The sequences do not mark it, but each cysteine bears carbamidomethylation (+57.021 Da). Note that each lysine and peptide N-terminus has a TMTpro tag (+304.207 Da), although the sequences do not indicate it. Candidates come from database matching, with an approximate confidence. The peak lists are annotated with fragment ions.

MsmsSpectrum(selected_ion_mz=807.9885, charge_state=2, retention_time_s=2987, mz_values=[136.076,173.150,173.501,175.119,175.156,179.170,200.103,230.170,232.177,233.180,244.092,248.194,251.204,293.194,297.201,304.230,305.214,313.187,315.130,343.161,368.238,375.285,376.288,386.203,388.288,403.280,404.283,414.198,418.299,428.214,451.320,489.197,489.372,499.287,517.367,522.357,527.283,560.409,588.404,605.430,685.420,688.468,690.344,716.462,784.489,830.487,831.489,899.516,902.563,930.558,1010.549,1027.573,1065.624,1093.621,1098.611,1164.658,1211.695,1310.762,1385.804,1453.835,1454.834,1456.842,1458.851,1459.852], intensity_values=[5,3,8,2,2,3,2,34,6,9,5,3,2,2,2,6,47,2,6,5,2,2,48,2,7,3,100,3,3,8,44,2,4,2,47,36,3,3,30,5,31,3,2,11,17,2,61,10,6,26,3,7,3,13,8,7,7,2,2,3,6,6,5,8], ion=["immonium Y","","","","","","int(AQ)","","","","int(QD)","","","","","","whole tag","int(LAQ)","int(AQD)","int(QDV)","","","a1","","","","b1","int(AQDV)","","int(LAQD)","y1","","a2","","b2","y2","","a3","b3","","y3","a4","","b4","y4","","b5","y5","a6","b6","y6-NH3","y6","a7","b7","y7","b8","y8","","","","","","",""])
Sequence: VLAQDVYAK
Chance of being right: 0.99
Mods: only the fixed ones; Elemental formula: C62[13C]14H125N13[15N]4O20; Precursor error: -0.8 ppm; Matched intensity: 80%; Bonds covered: 8 of 8; Protein: Gephyrin (Gphn, Q03555); Residues: 386-394; Protein's organism: Rattus norvegicus; Measured neutral mass: 1613.962 Da

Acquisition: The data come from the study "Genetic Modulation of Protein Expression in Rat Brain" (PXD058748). In terms of species, the sample is from Rattus norvegicus. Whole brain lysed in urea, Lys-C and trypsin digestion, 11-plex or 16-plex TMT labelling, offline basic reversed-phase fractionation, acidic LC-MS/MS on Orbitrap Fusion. Experimental condition: material: whole brain. The sample was digested using trypsin. The instrument was Orbitrap Fusion, and the fragmentation method was HCD.